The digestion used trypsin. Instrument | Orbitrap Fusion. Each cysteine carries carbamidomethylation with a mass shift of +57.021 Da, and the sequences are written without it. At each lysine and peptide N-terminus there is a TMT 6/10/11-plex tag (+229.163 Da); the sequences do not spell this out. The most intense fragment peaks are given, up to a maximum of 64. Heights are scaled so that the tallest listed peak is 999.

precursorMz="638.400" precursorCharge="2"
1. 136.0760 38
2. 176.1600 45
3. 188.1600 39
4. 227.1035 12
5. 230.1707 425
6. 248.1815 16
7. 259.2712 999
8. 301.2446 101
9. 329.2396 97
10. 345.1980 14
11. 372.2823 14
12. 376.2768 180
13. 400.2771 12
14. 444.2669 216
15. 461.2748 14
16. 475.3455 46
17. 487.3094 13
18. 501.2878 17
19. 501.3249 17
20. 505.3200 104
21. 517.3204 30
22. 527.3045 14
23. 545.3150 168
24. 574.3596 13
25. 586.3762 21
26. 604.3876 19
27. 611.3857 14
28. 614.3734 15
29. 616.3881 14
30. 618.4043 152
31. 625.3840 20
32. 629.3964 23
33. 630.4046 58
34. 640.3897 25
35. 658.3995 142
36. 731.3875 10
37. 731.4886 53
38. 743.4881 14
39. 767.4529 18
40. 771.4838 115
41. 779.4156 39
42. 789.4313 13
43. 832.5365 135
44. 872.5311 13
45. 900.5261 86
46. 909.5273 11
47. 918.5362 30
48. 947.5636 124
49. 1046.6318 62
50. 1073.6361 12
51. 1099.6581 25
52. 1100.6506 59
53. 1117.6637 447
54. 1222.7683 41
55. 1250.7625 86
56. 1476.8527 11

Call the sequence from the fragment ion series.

The precursor, m/z 638.400 with charge state 2+, has neutral mass 1274.785 Da.

y ions: C-terminus first, starting mass water plus a proton (19.018):
y1 376.2768: +357.2590 = K(+229.16)
y2 505.3200: +129.0432 = E
y3 618.4043: +113.0843 = L/I
y4 731.4886: +113.0843 = L/I
y5 832.5365: +101.0479 = T
y6 947.5636: +115.0271 = D
Difference between MH+ and the last y ion: 328.23 = V with the terminal +229.16

b ladder from the N-terminus, baseline proton = 1.007:
b1 329.2396: +328.2323 = V with the terminal +229.16
b2 444.2669: +115.0273 = D
b3 545.3150: +101.0481 = T
b4 658.3995: +113.0845 = L/I
b5 771.4838: +113.0843 = L/I
b6 900.5261: +129.0423 = E
MH+ - H2O - last b ion: 357.26 = K(+229.16)

Peptide matched to the spectrum: VDTILEK, computed mass 1274.785 Da. These steps cannot tell L from I.

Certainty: 0.99
Fragment ions:
m/z 230.1707: whole tag
m/z 301.2446: a1
m/z 329.2396: b1
m/z 376.2768: y1
m/z 444.2669: b2
m/z 487.3094: y2-H2O
m/z 505.3200: y2
m/z 517.3204: a3
m/z 527.3045: b3-H2O
m/z 545.3150: b3
m/z 618.4043: y3
m/z 629.3964: prec-H2O 2+
m/z 630.4046: a4
m/z 640.3897: b4-H2O
m/z 658.3995: b4
m/z 731.4886: y4
m/z 743.4881: a5
m/z 771.4838: b5
m/z 832.5365: y5
m/z 872.5311: a6
m/z 900.5261: b6
m/z 947.5636: y6